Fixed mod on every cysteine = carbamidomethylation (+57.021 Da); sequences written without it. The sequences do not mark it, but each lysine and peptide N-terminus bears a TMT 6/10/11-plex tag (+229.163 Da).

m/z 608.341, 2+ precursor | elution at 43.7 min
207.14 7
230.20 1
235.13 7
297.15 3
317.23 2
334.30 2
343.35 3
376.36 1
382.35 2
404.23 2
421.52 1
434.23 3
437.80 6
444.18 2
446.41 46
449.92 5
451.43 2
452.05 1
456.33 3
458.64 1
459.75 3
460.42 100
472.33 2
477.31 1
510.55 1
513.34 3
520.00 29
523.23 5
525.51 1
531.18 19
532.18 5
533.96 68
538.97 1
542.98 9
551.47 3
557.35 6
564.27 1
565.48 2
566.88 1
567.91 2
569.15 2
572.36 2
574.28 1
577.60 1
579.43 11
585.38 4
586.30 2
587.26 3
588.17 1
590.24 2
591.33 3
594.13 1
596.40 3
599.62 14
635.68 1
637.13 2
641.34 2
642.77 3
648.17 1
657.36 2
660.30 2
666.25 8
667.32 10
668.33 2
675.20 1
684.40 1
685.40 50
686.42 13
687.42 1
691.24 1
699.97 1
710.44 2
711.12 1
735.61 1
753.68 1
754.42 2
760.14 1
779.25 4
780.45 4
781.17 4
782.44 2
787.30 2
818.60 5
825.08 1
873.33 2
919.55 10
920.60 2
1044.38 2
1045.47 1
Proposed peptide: ILTQPHFM, confident
PTMs: only the fixed ones; Explained intensity: 56%; Bonds covered: 7 of 7; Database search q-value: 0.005; Protein: Peripheral plasma membrane protein CASK (CASK, O14936); Location: 431-438; Species: Homo sapiens; Order not shown by the fragments: none
What each peak is: 460.42 -> b6(2+), 533.96 -> b7(2+), 685.40 -> b4, 531.18 -> y4, 599.62 -> prec-H2O(2+), 686.42 -> b4+i, 919.55 -> b6, 667.32 -> b4-H2O, 557.35 -> b3, 532.18 -> y4+i, 343.35 -> b1, 297.15 -> y2, 434.23 -> y3, 456.33 -> b2, 873.33 -> y7, 782.44 -> b5, 920.60 -> b6+i

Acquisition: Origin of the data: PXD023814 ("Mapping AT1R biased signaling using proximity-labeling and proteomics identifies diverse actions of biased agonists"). The sample originates from Homo sapiens. Experimental condition: material: cells (streptavidin-enriched proximity-labeled proteins); genotype: doxycycline-inducible AT1R-APEX overexpression; extract: biotin-streptavidin enrichment; method: TMT multiplexed labeling, Orbitrap. The digest was prepared with trypsin. The fragmentation method was CID. Fragment m/z values are accurate only to about 0.5.